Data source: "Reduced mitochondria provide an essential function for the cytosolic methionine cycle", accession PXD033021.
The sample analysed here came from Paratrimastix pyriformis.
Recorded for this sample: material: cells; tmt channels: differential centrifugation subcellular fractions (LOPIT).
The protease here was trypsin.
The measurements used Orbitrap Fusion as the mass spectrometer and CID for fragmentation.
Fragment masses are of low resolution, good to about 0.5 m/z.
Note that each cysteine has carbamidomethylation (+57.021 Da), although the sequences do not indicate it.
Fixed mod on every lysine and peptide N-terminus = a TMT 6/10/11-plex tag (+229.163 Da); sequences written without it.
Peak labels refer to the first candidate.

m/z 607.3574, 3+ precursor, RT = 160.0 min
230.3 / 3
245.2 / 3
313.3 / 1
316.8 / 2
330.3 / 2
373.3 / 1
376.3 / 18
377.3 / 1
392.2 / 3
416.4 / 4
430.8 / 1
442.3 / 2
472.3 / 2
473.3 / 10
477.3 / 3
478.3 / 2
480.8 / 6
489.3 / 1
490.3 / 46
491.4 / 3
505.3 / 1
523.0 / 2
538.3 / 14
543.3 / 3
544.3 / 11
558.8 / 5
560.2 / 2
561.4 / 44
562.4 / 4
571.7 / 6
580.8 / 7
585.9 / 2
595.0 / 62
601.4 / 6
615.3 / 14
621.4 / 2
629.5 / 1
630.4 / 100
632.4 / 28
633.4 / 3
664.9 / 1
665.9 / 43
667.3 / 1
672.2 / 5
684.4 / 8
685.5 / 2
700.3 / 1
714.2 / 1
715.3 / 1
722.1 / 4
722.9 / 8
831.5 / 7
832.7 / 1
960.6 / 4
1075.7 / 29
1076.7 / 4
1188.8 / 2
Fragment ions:
376.3 → y1 +K
490.3 → y2 +N
561.4 → y3 +A
632.4 → y4 +A
316.8 → y4++
442.3 → b2 +VI
684.4 → b4 +EL
831.5 → b5 +F
960.6 → b6 +E
480.8 → b6++
1075.7 → b7 +D
538.3 → b7++
1188.8 → b8 +I
595.0 → b8++
630.4 → b9++ +A
665.9 → b10++ +A
722.9 → b11++ +N
473.3 → y2-NH3
544.3 → y3-NH3
615.3 → y4-NH3
585.9 → b8-H2O++
601.4 → parent-H2O+++
377.3 → y1 isotope
491.4 → y2 isotope
562.4 → y3 isotope
633.4 → y4 isotope
685.5 → b4 isotope
832.7 → b5 isotope
1076.7 → b7 isotope
Match: VIELFEDIAANK (secure)
Molecular formula: C78[13C]8H140N16[15N]2O24 | Intensity explained: 87% | Bonds covered: 9 of 11 | Neutral mass: 1819.050 Da